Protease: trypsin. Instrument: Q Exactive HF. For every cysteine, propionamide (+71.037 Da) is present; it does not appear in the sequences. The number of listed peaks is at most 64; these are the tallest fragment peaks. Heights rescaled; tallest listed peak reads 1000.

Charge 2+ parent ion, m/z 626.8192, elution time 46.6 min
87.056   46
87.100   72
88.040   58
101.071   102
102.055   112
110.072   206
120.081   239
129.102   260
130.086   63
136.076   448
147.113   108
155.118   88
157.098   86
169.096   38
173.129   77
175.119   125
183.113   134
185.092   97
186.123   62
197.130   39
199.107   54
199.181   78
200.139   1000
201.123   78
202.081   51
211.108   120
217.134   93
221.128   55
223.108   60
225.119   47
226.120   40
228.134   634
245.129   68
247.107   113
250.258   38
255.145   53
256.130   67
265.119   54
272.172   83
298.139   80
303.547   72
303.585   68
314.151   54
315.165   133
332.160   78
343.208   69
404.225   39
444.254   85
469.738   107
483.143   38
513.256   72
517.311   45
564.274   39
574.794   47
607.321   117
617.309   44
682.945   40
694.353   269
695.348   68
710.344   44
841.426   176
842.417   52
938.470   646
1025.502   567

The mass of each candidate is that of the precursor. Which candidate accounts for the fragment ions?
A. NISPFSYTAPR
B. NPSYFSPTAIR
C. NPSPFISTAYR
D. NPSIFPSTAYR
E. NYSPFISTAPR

NISPFSYTAPR, listed as A. The number of matched b and y ions is 13 for A, 1 for B, 1 for C, 3 for D and 4 for E.

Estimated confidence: 99%
Ions assigned: 175.119 y1 | 272.172 y2 | 343.208 y3 | 444.254 y4 | 607.321 y5 | 694.353 y6 | 841.426 y7 | 938.470 y8 | 469.738 y8^2+ | 1025.502 y9 | 513.256 y9^2+ | 228.134 b2 | 315.165 b3 | 255.145 y2-NH3 | 211.108 b2-NH3 | 298.139 b3-NH3 | 87.056 a1 | 200.139 a2 | 157.098 internal-SP-CO | 169.096 internal-AP | 173.129 internal-IS-CO | 183.113 internal-IS-H2O | 185.092 internal-SP | 201.123 internal-IS | 217.134 internal-PF-CO | 245.129 internal-PF | 247.107 internal-YT-H2O | 265.119 internal-YT | 314.151 internal-SPF-H2O | 332.160 internal-SPF | 120.081 imm F | 136.076 imm Y